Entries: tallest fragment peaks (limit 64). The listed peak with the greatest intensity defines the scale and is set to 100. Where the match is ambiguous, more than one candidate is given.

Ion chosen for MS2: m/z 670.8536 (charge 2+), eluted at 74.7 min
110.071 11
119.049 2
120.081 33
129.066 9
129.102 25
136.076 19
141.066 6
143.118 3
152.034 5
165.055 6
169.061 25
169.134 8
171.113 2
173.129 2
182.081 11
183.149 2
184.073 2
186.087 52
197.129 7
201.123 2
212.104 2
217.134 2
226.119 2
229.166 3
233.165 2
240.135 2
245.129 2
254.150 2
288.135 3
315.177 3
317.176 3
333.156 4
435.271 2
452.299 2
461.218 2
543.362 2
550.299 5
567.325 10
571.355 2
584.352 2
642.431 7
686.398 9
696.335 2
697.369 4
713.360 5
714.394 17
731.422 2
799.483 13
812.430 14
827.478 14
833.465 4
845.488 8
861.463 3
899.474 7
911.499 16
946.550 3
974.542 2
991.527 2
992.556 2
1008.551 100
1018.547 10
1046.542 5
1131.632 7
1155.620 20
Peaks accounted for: 120.08 = immonium F | 136.08 = immonium Y | 169.06 = b2-NH3 | 169.13 = int(PV-CO) | 182.08 = y1 | 186.09 = b2 | 197.13 = int(PV) | 217.13 = int(FP-CO) | 245.13 = int(FP) | 333.16 = b3 | 452.30 = int(PVVR) | 567.33 = int(PVVRD) | 696.34 = y5-NH3 | 713.36 = y5 | 714.39 = int(PVVRDF) | 812.43 = y6 | 899.47 = b8 | 911.50 = y7 | 991.53 = y8-NH3 | 1008.55 = y8 | 1018.55 = a9 | 1046.54 = b9 | 1155.62 = y9
Sequence: GQFPVVRDFLY
Reliability: firm, 99%
Formula: C65H93N15O16; Taxon: Homo sapiens; Observed mass: 1339.693 Da

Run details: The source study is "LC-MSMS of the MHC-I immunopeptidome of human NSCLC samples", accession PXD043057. Sample source (organism): Homo sapiens. Sample details: material: lung tumor tissue; clinical group: non-small cell lung carcinoma; extract: MHC class I immunoprecipitation (W6/32), eluted peptides. No enzymatic digestion preceded the measurement of these peptides. Acquisition instrument: orbitrap.